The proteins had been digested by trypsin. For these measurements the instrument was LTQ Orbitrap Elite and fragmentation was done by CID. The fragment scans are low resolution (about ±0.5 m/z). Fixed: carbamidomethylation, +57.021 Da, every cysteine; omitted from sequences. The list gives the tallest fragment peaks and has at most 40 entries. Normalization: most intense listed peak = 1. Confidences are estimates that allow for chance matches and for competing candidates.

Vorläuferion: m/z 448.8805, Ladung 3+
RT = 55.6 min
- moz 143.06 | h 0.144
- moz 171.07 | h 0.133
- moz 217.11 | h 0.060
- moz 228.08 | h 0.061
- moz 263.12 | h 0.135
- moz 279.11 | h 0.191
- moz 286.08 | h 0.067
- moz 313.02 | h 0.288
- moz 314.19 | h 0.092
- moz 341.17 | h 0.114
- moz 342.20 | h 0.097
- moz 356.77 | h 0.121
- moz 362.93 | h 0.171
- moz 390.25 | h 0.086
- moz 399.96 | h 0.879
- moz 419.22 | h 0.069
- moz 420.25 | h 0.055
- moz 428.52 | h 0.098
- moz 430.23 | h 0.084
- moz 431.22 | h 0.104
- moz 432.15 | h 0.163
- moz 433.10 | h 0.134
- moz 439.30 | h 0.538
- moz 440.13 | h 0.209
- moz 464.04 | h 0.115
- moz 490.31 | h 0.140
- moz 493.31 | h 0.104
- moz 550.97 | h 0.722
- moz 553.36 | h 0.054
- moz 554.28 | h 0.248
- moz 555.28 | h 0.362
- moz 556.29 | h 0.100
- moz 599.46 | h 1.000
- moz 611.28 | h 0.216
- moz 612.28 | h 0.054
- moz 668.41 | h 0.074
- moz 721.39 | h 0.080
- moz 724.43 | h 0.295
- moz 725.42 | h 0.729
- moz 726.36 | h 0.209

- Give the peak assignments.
  217.11: a2 | 313.02: y5++ | 390.25: y3 | 399.96: y10+++ | 493.31: y8++ | 550.97: y9++ | 553.36: y4 | 599.46: y10++ | 721.39: b6

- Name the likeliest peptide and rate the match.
  FPDMTEAYSKR (very high, 98%)

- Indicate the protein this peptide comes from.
  Purine nucleoside phosphorylase (HNR31_000077, A0A7W0BX90), residues 152 to 162.

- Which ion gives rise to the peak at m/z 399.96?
  The peak at m/z 399.96 comes from y10+++, that is, the last 10 residues (PDMTEAYSKR), charge 3+.